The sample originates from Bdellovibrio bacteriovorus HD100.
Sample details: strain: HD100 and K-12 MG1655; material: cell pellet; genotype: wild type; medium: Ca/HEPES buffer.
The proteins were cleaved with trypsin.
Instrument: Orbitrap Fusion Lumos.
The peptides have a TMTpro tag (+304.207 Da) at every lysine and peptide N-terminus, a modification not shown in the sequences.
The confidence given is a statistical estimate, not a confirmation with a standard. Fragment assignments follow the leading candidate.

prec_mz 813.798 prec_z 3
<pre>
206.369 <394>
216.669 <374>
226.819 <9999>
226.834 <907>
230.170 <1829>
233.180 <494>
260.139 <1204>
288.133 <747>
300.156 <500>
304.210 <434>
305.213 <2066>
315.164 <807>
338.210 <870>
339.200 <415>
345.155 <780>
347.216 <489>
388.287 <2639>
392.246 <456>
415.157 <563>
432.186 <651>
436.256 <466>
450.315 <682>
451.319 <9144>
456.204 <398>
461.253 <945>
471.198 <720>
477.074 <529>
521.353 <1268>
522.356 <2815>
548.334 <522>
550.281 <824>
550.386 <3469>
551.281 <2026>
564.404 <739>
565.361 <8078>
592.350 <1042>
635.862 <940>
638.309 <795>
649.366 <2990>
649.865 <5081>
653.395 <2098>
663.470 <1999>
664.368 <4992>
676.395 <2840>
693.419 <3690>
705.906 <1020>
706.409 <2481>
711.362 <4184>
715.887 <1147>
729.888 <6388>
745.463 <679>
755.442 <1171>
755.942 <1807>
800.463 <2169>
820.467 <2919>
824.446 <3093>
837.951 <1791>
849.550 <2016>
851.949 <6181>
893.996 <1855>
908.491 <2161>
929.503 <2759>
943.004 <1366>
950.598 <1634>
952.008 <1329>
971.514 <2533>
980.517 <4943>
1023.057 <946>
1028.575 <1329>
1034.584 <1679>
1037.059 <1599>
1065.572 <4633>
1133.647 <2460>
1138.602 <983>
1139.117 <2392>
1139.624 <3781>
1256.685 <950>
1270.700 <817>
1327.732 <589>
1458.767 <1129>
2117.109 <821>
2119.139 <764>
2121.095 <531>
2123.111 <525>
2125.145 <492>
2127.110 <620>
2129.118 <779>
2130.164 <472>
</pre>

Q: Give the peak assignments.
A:
451.32  y1 +K
522.36  y2 +A
653.40  y3 +M
800.46  y4 +F
929.50  y5 +E
1028.58  y6 +V
1256.69  y8 +DL
436.26  b1 +M
551.28  b2 +D
638.31  b3 +S
592.35  b5^2 +LK
649.87  b6^2 +D
706.41  b7^2 +L
755.94  b8^2 +V
820.47  b9^2 +E
894.00  b10^2 +F
305.21  intact tag

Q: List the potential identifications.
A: MDSLKDLVEFMAK [very high]

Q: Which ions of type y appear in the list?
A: y1, y2, y3, y4, y5, y6 and y8.

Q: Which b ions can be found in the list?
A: b1, b2, b3, b5, b6, b7, b8, b9 and b10.

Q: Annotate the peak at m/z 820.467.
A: m/z 820.467 represents b9^2, namely the first 9 residues (MDSLKDLVE), charge 2+.

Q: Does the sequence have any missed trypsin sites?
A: 1 left uncut: after K5.